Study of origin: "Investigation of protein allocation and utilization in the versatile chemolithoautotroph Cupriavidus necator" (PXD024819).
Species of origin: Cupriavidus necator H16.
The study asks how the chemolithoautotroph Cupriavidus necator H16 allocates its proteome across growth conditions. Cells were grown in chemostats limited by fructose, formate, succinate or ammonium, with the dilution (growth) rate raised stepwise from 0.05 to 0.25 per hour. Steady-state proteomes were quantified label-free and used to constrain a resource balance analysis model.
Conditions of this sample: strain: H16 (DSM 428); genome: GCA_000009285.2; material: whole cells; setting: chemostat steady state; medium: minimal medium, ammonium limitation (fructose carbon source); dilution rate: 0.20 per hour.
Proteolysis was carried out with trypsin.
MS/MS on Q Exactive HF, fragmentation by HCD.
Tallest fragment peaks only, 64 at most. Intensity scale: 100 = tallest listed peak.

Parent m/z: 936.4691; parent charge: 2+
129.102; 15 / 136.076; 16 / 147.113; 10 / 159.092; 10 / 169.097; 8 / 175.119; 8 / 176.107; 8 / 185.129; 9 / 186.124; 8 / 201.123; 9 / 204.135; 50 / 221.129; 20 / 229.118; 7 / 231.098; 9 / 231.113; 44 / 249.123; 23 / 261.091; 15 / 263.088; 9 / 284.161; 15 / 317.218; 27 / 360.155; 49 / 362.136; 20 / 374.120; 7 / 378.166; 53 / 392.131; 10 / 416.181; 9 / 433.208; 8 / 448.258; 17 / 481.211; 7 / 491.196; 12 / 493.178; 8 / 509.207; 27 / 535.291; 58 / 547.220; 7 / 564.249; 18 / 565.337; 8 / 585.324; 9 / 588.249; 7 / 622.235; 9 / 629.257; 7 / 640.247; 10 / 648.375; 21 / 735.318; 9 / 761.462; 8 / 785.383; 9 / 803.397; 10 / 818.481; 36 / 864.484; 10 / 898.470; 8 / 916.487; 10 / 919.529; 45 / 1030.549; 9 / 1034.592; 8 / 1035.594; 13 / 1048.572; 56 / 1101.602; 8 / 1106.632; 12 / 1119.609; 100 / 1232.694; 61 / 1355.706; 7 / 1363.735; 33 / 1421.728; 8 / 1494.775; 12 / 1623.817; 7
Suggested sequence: FTEMMLAETGLISMIGK [confident]
Modifications: none
Calculated monoisotopic mass: 1870.9243 Da
Backbone bonds with an ion: 15 of 16
Observed mass: 1870.924 Da
Fragment matches: 147.11 -> y1, 204.14 -> y2, 317.22 -> y3, 448.26 -> y4, 535.29 -> y5, 648.38 -> y6, 761.46 -> y7, 818.48 -> y8, 919.53 -> y9, 1048.57 -> y10, 1119.61 -> y11, 1232.69 -> y12, 1363.74 -> y13, 1494.78 -> y14, 1623.82 -> y15, 249.12 -> b2, 378.17 -> b3, 509.21 -> b4, 640.25 -> b5, 129.10 -> y1-18, 186.12 -> y2-18, 1101.60 -> y11-18, 231.11 -> b2-18, 360.16 -> b3-18, 491.20 -> b4-18, 622.24 -> b5-18, 735.32 -> b6-18, 221.13 -> a2, 481.21 -> a4, 185.13 -> LA internal, 201.12 -> IS internal, 231.10 -> TE internal, 261.09 -> EM internal, 263.09 -> MM internal, 362.14 -> TEM internal, 374.12 -> EMM-18 internal, 392.13 -> EMM internal, 493.18 -> TEMM internal